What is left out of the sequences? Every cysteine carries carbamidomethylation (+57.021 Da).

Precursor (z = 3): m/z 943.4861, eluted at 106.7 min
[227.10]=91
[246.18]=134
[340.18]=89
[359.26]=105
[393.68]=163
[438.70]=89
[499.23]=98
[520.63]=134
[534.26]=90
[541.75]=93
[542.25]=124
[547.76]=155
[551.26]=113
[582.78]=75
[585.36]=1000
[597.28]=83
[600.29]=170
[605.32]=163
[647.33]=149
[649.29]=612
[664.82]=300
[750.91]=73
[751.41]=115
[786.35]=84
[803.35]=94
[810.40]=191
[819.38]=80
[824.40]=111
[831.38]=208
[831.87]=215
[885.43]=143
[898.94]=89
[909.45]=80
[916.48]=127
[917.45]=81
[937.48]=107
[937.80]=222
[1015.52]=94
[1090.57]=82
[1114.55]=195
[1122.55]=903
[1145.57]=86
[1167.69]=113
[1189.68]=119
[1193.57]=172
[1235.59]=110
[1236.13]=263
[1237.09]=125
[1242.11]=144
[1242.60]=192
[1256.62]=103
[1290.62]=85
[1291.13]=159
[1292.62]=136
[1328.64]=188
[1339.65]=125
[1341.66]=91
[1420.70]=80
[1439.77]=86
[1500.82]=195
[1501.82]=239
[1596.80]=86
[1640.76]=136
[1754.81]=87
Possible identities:
* RDYVDHVSQVEPVDGVVLVDPELVK, carrying a sodium ion in place of a proton (+21.982 Da) at an undetermined site, 90%
Taxon: Mus musculus
Explained peaks:
227.10 → internal EP
246.18 → y2+
340.18 → internal PEL
359.26 → y3+
393.68 → b6++
534.26 → b4+
541.75 → b9-H2O++
542.25 → b9-NH3++
585.36 → y5+
600.29 → b10++
649.29 → b5+
664.82 → b11++
750.91 → y14++
751.41 → y14++ M+1
786.35 → b6+
831.38 → b14++
885.43 → b7+
937.48 → parent-H2O+++
937.80 → parent-NH3+++
1015.52 → b18++
1090.57 → y20++
1122.55 → b20++
1167.69 → y11+
1235.59 → b22++
1328.64 → b11+
1341.66 → b24++
1500.82 → y14+
1501.82 → y14+ M+1

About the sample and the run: The sample comes from Mus musculus. Sample details: material: retina; genotype: wild type; health: healthy; time: postnatal day 38; setting: dark rearing to postnatal day 28, then cyclic light rearing for 9 days; sex: female. The protease used was trypsin. Spectra were recorded on Q Exactive using HCD fragmentation.